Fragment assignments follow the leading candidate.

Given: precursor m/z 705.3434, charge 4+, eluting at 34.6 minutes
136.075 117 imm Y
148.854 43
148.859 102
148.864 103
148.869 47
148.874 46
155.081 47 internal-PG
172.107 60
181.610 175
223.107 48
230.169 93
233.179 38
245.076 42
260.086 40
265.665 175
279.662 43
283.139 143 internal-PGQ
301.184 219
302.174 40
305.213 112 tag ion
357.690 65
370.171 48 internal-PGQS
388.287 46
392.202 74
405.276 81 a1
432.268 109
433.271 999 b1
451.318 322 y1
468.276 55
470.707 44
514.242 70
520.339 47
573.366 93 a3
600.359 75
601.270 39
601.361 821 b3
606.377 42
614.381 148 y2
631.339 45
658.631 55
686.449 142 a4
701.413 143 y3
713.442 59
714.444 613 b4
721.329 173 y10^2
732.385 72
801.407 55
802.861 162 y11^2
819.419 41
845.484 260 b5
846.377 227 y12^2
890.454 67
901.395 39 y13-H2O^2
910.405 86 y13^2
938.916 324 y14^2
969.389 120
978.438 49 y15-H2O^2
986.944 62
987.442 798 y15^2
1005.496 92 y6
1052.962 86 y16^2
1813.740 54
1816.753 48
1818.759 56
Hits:
#1 [TMTpro]-QPAIMPGQSYGLEDGSC[Carbamidomethyl]SYK[TMTpro] and a sodium ion in place of a proton (+21.982 Da), position not fixed by the fragments - 90%
Source protein: Heterogeneous nuclear ribonucleoprotein L (HNRNPL, P14866) | Location: 456-475 | Taxon: Homo sapiens

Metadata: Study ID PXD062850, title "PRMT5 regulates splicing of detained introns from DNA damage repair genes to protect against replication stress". Species: Homo sapiens. Conditions of this sample: material: Merkel cell carcinoma cells. Proteolysis: trypsin. The instrument in this experiment was Orbitrap Eclipse; ions were fragmented by HCD.